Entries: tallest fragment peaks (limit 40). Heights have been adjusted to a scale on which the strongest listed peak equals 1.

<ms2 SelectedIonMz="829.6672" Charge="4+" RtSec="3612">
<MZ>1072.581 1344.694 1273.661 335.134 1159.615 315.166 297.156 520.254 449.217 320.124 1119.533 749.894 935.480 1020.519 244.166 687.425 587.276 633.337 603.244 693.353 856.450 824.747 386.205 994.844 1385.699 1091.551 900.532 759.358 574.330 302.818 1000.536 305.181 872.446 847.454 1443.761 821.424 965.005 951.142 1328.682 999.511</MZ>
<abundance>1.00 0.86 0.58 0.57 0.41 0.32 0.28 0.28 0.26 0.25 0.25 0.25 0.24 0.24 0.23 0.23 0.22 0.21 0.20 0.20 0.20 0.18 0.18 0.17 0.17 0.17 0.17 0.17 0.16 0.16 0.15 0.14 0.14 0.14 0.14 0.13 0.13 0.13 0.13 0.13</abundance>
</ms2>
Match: unknown
Precursor neutral mass: 3314.640 Da

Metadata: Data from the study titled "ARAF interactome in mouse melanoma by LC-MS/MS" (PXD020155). Sampled organism(s): Mus musculus. Conditions of this sample: strain: NRAS-mutated mouse melanoma cells; material: cultured melanoma cells; medium: HAM F-12 with 10% fetal bovine serum; extract: anti-ARAF immunoprecipitation, on-bead tryptic digest. Digestion: trypsin. Instrument used: Q Exactive HF-X. Fragmentation used: HCD.